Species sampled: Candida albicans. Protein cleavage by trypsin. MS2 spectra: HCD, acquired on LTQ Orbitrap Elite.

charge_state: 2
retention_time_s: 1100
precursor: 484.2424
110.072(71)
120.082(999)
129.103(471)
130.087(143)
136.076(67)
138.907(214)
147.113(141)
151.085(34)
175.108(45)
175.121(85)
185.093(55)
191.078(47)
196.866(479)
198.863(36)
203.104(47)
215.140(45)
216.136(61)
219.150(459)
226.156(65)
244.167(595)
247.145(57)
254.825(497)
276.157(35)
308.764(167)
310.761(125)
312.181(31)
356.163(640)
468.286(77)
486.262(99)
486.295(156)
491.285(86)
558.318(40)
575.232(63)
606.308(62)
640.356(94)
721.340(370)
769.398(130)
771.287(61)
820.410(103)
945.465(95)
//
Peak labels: y1 = 147.11; y2 = 276.16; y4 = 491.29; y5 = 606.31; y6 = 721.34; y7 = 820.41; b2 = 247.15; y1-H2O = 129.10; y1-NH3 = 130.09; a2 = 219.15; imm. F = 120.08
Best candidate: FVDDSKEK
Chance of being right: 99%
Other contenders: n/a
Modifications: none
Formula: C42H66N10O16
Monoisotopic mass: 966.4658 Da
Precursor error: +4.6 ppm
Protein: Membrane insertase (CAALFM_C701600WA, Q5AGX4)
Residues: 337-344
Species: Candida albicans